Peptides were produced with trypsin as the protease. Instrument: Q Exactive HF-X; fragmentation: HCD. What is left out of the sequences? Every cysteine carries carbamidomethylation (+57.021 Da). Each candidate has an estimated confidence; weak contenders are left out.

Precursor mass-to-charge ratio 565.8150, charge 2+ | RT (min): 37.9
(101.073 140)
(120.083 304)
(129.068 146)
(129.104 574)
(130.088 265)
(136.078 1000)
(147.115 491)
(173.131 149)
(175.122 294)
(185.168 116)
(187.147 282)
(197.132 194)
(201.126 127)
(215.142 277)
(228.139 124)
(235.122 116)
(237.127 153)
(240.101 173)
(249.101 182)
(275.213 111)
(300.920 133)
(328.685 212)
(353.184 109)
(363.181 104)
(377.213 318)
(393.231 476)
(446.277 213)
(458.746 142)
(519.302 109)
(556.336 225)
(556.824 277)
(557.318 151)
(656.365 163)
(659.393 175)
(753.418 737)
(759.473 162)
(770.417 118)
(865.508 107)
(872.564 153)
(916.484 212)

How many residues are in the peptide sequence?
The peptide is 9 residues long.

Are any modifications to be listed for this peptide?
Negative.

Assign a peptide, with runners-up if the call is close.
LTYPHQLMK (prob. 0.99)

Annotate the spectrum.
136.078: Imm-Y
753.418: y6
129.104: y1-H2O
147.115: y1
377.213: y6(2+)
187.147: a2
215.142: b2
130.088: y1-NH3
328.685: y5(2+)
916.484: y7
197.132: b2-H2O
656.365: y5
458.746: y7(2+)
101.073: Imm-Q
235.122: int PH
519.302: y4
363.181: int PHQ

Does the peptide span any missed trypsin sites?
Missed cleavages: none.

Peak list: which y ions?
y1, y4, y5, y6 and y7.

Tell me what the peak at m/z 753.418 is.
The ion y6 gives the peak at m/z 753.418; it corresponds to the last 6 residues (PHQLMK), charge 1+.